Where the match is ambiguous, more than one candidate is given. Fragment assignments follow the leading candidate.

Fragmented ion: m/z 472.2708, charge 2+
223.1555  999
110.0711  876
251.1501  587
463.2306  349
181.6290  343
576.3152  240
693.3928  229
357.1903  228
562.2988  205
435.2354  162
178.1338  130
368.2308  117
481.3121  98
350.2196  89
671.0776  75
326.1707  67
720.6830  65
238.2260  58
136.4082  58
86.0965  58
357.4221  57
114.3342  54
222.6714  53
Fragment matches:
mz,ion
86.10,Imm-L/I
110.07,Imm-H
223.16,a2
251.15,b2
326.17,internal-IPD
350.22,y3-H2O
357.19,b6++
368.23,y3
435.24,a4
463.23,b4
481.31,y4
562.30,internal-PDLHV
576.32,b5
693.39,y6
Hits: {"HIPDLHVL": "95%"}
Modifications: none | Share of listed intensity explained: 83% | Bonds covered: 4 of 7 | Observed mass: 942.527 Da | Cleavage: one end was not made by the enzyme | Stretches of unproven order: H1-I2, P3-D4, V7-L8

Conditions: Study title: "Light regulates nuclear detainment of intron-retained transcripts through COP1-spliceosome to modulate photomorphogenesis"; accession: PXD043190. This sample is of Arabidopsis thaliana origin. Digestion: trypsin. Note that the data were acquired on Orbitrap Fusion with HCD fragmentation.